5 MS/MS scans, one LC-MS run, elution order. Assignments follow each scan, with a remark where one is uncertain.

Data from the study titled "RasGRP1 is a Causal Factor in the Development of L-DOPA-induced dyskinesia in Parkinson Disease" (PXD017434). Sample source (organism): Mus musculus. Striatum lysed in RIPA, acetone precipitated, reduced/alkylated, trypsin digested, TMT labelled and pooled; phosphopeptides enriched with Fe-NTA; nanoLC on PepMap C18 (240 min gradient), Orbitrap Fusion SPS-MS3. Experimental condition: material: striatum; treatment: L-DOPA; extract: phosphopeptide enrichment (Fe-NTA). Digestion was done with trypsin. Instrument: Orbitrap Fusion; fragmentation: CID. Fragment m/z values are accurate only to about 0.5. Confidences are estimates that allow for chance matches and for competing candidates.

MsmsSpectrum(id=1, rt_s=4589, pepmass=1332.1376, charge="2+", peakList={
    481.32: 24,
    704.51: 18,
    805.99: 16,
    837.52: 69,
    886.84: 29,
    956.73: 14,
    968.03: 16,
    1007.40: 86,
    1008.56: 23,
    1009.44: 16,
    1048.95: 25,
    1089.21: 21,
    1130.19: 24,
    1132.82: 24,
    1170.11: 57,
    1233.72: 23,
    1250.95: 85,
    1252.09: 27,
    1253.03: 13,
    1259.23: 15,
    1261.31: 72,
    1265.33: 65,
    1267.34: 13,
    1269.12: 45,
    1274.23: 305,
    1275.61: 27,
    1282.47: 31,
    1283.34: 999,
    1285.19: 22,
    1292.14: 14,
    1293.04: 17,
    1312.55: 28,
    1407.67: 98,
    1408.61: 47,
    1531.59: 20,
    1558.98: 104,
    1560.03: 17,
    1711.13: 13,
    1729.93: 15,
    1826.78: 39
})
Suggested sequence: (+229.16)-NHPGSDTS(+79.97)PEAEASSGGGGVALK(+229.16)
Reliability: 80%
Other candidates: (+229.16)-NHPGSDT(+79.97)SPEAEASSGGGGVALK(+229.16) 5%
These differ only in where the modification sits.
Protein match: Large neutral amino acids transporter small subunit 2 (Slc7a8, Q9QXW9) | Observed mass: 2662.261 Da
Peak annotations (top candidate):
1132.82: y11+
1558.98: y15+
1826.78: y17+
481.32: b2+
837.52: b6+
704.51: b5-H2O+
1007.40: b8-H3PO4+
1233.72: b10-H3PO4+
1283.34: p-H3PO4++
1008.56: b8-H3PO4+ M+1
1560.03: y15+ M+1

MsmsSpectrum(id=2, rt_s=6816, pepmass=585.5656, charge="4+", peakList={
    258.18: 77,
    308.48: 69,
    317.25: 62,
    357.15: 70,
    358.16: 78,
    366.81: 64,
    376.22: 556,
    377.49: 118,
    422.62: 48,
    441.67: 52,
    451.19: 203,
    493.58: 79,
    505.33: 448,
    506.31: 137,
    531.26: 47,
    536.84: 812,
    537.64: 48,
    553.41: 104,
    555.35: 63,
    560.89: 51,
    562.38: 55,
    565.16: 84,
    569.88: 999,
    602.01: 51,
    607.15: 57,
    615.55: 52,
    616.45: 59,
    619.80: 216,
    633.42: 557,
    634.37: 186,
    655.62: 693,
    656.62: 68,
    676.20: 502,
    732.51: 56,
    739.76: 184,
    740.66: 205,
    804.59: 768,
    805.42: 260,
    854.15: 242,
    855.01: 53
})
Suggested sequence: (+229.16)-RSS(+79.97)AIGIENIQEVQEK(+229.16)
Reliability: 60%
Other candidates: (+229.16)-RS(+79.97)SAIGIENIQEVQEK(+229.16) 40%
These differ only in where the modification sits.
Protein match: Rap1 GTPase-activating protein 1 (Rap1gap, A2ALS5) | Observed mass: 2338.233 Da
Peak annotations (top candidate):
376.22: y1+
505.33: y2+
633.42: y3+
317.25: y3++
732.51: y4+
366.81: y4++
562.38: b8++
619.80: b9++
676.20: b10++
739.76: b11++
804.59: b12++
854.15: b13++
616.45: y3-NH3+
553.41: b8-H2O++
506.31: y2+ M+1
634.37: y3+ M+1

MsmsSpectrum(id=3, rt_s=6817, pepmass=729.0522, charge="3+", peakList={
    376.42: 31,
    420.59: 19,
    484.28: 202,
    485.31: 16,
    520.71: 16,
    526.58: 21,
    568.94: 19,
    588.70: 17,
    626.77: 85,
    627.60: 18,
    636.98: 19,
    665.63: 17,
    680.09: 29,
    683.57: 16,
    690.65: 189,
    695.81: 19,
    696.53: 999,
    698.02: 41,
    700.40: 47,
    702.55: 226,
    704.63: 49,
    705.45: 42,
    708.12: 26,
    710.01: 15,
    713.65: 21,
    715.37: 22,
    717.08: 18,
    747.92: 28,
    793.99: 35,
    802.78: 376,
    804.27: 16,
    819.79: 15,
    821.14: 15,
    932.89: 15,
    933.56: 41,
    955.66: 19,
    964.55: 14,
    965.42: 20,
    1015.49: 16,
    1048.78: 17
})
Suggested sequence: (+229.16)-QGS(+79.97)PTK(+229.16)DIEIQFQR
Reliability: 85%
Other candidates: (+229.16)-QGSPT(+79.97)K(+229.16)DIEIQFQR 10%
These differ only in where the modification sits.
Modifications: a TMT 6/10/11-plex tag on the N-terminus, phosphorylation on S3 and a TMT 6/10/11-plex tag on K6 | Protein match: Rho guanine nucleotide exchange factor TIAM2 (Tiam2, Q6ZPF3) | Observed mass: 2184.135 Da
Peak annotations (top candidate):
933.56: y7+
802.78: y11++
626.77: b7++
747.92: b9++
484.28: b3-H3PO4+
696.53: p-H3PO4+++
485.31: b3-H3PO4+ M+1

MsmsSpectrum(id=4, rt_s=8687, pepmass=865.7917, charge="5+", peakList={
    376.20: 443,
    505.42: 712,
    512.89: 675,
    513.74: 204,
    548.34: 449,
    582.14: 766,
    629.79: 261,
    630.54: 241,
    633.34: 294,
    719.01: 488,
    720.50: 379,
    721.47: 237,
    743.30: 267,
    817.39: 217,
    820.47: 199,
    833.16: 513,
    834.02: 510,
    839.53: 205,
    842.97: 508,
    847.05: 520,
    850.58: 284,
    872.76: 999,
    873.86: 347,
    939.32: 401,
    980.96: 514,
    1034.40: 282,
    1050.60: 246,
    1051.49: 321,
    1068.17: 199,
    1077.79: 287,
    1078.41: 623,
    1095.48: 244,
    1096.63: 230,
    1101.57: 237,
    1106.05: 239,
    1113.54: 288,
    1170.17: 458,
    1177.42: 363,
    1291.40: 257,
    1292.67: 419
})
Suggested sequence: (+229.16)-TPGDFNYAYQK(+229.16)PENAAGS(+79.97)PDEEDYDYESQEK(+229.16)
Reliability: 50%
Other candidates: (+229.16)-TPGDFNYAYQK(+229.16)PENAAGSPDEEDY(+79.97)DYESQEK(+229.16) 20%; (+229.16)-TPGDFNYAYQK(+229.16)PENAAGSPDEEDYDY(+79.97)ESQEK(+229.16) 15%
These differ only in where the modification sits.
Protein match: Microtubule-associated protein 1B (Map1b, P14873) | Observed mass: 4323.922 Da
Peak annotations (top candidate):
376.20: y1+
505.42: y2+
633.34: y3+
720.50: y4+
1050.60: y15++
1291.40: y20++
1101.57: y24+++
1095.48: b8+
629.79: b9++
872.76: b11++
1078.41: b15++
1113.54: b16++

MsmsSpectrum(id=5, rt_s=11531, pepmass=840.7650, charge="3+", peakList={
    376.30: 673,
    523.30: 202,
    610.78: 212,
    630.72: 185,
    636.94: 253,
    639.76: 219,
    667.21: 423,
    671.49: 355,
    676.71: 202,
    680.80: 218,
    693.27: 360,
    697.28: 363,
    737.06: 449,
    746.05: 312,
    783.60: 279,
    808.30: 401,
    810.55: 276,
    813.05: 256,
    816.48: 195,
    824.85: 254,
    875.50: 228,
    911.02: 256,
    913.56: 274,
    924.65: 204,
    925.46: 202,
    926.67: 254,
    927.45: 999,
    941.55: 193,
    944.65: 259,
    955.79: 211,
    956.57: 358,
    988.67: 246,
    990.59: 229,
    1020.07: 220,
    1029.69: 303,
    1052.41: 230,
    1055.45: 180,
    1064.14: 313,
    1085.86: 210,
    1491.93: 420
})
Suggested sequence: (+229.16)-LGGDVS(+79.97)PTQIDVSQFGSFK(+229.16)
Reliability: 70%
Other candidates: (+229.16)-LGGDVSPT(+79.97)QIDVSQFGSFK(+229.16) 15%
These differ only in where the modification sits.
Protein match: Microtubule-associated protein 1B (Map1b, P14873) | Observed mass: 2519.273 Da
Peak annotations (top candidate):
376.30: y1+
523.30: y2+
667.21: y4+
1029.69: y7+
671.49: b5+
639.76: b10++
697.28: b11++
1491.93: b12+
927.45: b15++
924.65: y6-H2O+
990.59: b17-H2O++
1064.14: b18-H2O++
810.55: a6+
808.30: p-H3PO4+++